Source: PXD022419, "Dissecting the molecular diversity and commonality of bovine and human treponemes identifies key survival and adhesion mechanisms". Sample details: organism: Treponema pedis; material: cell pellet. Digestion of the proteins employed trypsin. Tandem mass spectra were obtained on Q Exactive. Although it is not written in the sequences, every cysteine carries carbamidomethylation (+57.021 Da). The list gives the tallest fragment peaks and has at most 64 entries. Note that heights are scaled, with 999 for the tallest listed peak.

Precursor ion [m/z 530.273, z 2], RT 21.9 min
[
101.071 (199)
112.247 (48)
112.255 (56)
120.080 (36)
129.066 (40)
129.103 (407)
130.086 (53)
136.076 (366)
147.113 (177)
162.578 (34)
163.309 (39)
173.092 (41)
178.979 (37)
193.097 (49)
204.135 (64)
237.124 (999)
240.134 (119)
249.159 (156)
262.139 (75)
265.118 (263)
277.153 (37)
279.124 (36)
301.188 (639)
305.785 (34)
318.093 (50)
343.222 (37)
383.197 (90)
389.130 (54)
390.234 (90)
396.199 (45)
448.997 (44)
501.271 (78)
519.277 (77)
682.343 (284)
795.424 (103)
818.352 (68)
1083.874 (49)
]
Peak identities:
y1 +K: 147.11
y2 +D: 262.14
y3 +K: 390.23
y4 +E: 519.28
y5 +Y: 682.34
y6 +I: 795.42
b2 +TY: 265.12
y1-H2O: 129.10
y1-NH3: 130.09
y4-H2O: 501.27
a2: 237.12
int. YI-CO: 249.16
int. YI: 277.15
immonium Y: 136.08
Putative peptide: TYIYEKDK
Reliability: 99%
Other contenders: none in contention
Calculated monoisotopic mass: 1058.5284 Da
Explained intensity: 62%
Backbone bonds with an ion: 6 of 7
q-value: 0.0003
Protein: Filament protein A (cfpA, S6A2D1)
Protein positions: 399-406
Neutral mass: 1058.531 Da
Order not shown by the fragments: T1-Y2